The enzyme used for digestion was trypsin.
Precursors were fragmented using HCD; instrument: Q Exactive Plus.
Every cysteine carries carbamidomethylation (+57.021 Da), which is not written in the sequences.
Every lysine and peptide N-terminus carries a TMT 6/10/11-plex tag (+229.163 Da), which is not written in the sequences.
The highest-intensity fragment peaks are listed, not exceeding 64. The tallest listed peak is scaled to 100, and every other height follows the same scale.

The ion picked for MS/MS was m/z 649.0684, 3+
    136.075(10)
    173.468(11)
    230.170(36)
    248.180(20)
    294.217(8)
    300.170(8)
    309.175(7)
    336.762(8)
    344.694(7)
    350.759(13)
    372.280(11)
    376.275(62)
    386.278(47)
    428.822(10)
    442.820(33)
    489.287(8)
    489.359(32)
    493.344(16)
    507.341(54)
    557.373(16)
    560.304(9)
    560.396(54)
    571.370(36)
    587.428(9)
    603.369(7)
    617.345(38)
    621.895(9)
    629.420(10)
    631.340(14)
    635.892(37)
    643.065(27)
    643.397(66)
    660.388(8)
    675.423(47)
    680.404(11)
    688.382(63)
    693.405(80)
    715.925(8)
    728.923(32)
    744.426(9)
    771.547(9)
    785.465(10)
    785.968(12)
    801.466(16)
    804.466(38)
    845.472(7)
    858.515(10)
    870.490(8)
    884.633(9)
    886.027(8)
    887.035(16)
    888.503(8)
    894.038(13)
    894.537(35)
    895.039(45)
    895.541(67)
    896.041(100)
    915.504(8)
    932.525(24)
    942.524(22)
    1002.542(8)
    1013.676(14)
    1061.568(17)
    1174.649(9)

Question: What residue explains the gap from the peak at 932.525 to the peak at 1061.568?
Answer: Gap 129.043: glutamate (E), residue mass 129.043.

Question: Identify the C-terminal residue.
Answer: Lysine (K).

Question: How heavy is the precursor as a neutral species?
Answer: Subtract 1.00728 from the m/z and multiply the result by 3: 1944.183 Da.

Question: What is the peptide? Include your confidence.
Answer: KLALEQEN[Deamidated]ALK, 99%

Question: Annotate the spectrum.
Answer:
whole tag: 230.17
b(1) 2+: 294.22
b(2) 2+: 350.76
y(1): 376.28
b(3) 2+: 386.28
b(4) 2+: 442.82
y(2): 489.36
b(5) 2+: 507.34
y(3): 560.40
b(6) 2+: 571.37
b(1): 587.43
b(7) 2+: 635.89
prec-H2O 3+: 643.07
prec-NH3 3+: 643.40
y(4): 675.42
b(8) 2+: 693.41
b(9) 2+: 728.92
b(3): 771.55
b(10) 2+: 785.47
b(10) 2+ isotope: 785.97
y(5): 804.47
b(4): 884.63
y(6)-NH3: 915.50
y(6): 932.53
b(5): 1013.68
y(7): 1061.57
y(8): 1174.65

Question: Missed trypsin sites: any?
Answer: 1 skipped, after K1.

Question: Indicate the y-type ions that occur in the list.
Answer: y1, y2, y3, y4, y5, y6, y7 and y8.

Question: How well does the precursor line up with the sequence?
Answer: Against the calculated m/z of 649.0694, the error is -1.6 ppm.

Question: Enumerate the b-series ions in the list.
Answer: b1, b2, b3, b4, b5, b6, b7, b8, b9 and b10.